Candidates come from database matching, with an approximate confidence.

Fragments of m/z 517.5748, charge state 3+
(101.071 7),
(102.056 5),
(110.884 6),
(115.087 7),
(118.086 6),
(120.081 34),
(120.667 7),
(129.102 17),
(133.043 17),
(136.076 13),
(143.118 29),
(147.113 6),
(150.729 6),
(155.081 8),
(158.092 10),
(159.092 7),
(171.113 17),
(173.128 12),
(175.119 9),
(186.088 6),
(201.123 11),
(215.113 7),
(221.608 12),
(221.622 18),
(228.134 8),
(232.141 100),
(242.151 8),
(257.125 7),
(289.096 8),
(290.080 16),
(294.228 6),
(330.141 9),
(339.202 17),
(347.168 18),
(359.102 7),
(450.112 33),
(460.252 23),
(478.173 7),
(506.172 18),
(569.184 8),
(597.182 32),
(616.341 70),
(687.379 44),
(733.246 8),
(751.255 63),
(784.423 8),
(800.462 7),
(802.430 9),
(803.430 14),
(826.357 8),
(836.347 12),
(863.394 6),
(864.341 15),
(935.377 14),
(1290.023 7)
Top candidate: C(cam)EC(cam)FPGLAVGLDGR - 99%
Calculated mass: 1549.7017 Da
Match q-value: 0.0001
Protein: Fibrillin-1 (FBN1, P35555)
Observed mass: 1549.703 Da
Fragment matches: 102.06 Imm-E | 120.08 Imm-F | 133.04 a1 | 143.12 internal GL-CO | 155.08 internal PG | 158.09 y1-NH3 | 171.11 internal GL | 175.12 y1 | 215.11 y2-NH3 | 221.62 y4-H2O^2 | 228.13 internal AVG | 232.14 y2 | 242.15 internal GLA | 290.08 b2 | 330.14 y3-NH3 | 339.20 internal PGLA | 347.17 y3 | 450.11 b3 | 460.25 y4 | 569.18 a4 | 597.18 b4 | 616.34 y6 | 687.38 y7 | 733.25 b6-H2O | 751.26 b6 | 800.46 y8 | 836.35 a7 | 864.34 b7 | 935.38 b8

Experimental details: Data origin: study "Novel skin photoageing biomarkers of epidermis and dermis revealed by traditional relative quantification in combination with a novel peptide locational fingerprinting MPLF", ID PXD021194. This sample is of Homo sapiens origin. The proteins had been digested by trypsin. Instrument: Q Exactive.